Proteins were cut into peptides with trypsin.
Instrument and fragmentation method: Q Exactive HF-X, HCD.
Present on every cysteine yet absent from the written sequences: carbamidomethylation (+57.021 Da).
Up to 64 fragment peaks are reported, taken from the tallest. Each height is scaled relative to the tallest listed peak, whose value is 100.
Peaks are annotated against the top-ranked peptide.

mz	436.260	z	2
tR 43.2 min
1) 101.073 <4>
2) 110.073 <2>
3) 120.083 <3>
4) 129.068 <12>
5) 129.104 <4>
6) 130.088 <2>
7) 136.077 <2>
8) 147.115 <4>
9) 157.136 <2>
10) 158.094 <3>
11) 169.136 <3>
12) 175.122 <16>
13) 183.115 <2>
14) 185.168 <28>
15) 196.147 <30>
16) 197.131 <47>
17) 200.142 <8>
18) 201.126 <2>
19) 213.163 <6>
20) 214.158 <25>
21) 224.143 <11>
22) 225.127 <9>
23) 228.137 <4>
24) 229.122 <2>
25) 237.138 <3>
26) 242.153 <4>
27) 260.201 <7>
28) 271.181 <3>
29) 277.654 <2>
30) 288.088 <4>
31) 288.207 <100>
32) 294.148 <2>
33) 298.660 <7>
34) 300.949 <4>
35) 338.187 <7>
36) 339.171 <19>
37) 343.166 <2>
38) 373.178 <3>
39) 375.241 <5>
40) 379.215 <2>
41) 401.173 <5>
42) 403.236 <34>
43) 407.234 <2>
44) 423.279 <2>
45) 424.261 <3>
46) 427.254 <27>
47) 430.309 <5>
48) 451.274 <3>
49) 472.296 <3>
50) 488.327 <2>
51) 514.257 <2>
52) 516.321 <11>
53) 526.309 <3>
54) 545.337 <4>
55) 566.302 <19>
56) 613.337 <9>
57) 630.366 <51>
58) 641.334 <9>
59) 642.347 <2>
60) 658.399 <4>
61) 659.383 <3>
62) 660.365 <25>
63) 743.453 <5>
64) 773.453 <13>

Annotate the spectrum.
{"288.207": "y2", "630.366": "y5", "403.236": "y3", "427.254": "parent-H2O++", "214.158": "a2", "566.302": "b5-H2O", "339.171": "b3-NH3", "175.122": "y1", "516.321": "y4", "224.143": "b2-H2O", "613.337": "y5-NH3", "225.127": "b2-NH3", "200.142": "internal IN-CO", "338.187": "b3-H2O", "743.453": "y6", "101.073": "a1", "228.137": "internal IN", "242.153": "b2", "451.274": "b4-H2O", "271.181": "y2-NH3", "158.094": "y1-NH3", "343.166": "internal NID", "201.126": "internal ID-CO", "229.122": "internal ID"}

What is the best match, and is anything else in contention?
QINIDLR (0.99)